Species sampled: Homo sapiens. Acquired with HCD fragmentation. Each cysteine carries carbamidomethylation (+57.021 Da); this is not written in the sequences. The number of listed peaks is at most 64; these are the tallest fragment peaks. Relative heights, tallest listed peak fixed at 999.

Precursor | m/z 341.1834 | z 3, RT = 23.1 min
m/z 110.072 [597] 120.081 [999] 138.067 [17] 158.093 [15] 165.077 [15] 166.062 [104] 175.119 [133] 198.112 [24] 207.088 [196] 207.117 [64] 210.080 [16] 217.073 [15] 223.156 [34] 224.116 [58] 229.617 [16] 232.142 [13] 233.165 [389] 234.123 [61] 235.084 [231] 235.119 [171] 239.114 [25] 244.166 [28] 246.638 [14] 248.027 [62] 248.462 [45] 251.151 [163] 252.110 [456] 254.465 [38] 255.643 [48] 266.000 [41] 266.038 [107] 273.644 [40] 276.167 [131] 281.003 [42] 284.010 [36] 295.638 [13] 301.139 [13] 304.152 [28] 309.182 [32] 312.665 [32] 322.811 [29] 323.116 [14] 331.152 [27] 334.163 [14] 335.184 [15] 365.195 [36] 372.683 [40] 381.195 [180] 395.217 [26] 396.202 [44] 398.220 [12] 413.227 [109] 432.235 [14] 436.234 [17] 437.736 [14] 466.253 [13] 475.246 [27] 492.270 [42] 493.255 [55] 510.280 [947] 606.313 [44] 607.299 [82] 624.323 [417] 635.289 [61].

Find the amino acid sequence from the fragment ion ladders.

From precursor m/z 341.1834 and charge 3+, the neutral mass comes to 1020.528 Da.

y ladder (C-terminus first), start = water + proton (19.018):
y1 175.119: +156.101 = R
y2 276.167: +101.048 = T
y3 413.227: +137.060 = H
y4 510.280: +97.053 = P
y5 624.323: +114.043 = N
From the last y ion up to MH+: 397.21 = a stretch of undetermined residues

Combined: (397.21 Da)NPHTR. These steps give only the mass of each gap.

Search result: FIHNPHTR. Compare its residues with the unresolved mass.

397.21 = FIH (calculated 397.211)
Total: 1020.525 Da calculated, 1020.528 Da from the precursor.

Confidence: 99%
Peak annotations: 110.072 -> Imm-H, 120.081 -> Imm-F, 158.093 -> y(1)-NH3, 175.119 -> y(1), 198.112 -> y(3)-H2O++, 207.117 -> y(3)++, 223.156 -> internal-IH-CO, 224.116 -> internal-HN-CO, 233.165 -> a(2), 235.119 -> internal-PH, 239.114 -> internal-HT, 246.638 -> y(4)-H2O++, 251.151 -> internal-IH, 252.110 -> internal-HN, 254.465 -> y(6)+++, 255.643 -> y(4)++, 276.167 -> y(2), 304.152 -> y(5)-NH3++, 312.665 -> y(5)++, 365.195 -> internal-IHN, 372.683 -> y(6)-NH3++, 381.195 -> y(6)++, 395.217 -> y(3)-H2O, 396.202 -> y(3)-NH3, 398.220 -> b(3), 413.227 -> y(3), 437.736 -> y(7)++, 492.270 -> y(4)-H2O, 493.255 -> y(4)-NH3, 510.280 -> y(4), 606.313 -> y(5)-H2O, 607.299 -> y(5)-NH3, 624.323 -> y(5)